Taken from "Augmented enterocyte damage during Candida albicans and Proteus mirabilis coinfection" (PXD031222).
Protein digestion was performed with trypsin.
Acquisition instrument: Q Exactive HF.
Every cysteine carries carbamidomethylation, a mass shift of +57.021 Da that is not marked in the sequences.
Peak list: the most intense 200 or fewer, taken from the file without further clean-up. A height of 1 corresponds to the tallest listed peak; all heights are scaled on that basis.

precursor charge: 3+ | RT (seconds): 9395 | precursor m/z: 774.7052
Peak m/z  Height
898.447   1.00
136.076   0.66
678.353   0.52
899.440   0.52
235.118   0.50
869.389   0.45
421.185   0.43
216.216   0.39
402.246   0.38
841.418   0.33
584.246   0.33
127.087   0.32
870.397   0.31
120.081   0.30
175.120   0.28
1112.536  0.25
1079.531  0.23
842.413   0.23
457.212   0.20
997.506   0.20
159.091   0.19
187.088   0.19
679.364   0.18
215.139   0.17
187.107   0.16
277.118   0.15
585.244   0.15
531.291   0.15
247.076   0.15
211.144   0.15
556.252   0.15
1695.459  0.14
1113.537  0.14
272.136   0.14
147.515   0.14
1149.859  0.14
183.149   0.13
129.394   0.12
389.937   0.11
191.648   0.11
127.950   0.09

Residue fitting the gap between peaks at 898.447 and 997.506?
The step is 99.059; valine (V) has residue mass 99.068 and matches it.

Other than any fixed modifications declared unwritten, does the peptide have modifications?
None to report.

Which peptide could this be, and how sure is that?
VWPHADYPLMDVGYFELNR, probability 0.99

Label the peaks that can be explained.
m/z 120.081: immonium F
m/z 136.076: immonium Y
m/z 159.091: immonium W
m/z 175.120: y1
m/z 183.149: int(PL-CO)
m/z 211.144: int(PL)
m/z 235.118: int(PH)
m/z 247.076: int(MD)
m/z 272.136: y2-NH3
m/z 277.118: int(FE)
m/z 402.246: y3
m/z 421.185: int(PHAD)
m/z 457.212: int(PLMD)
m/z 531.291: y4
m/z 584.246: int(PHADY)
m/z 585.244: int(PHADY) M+1
m/z 678.353: y5
m/z 841.418: y6
m/z 869.389: b7
m/z 870.397: b7 M+1
m/z 898.447: y7
m/z 997.506: y8
m/z 1079.531: b9
m/z 1112.536: y9
m/z 1113.537: y9 M+1

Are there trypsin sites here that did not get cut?
There are none.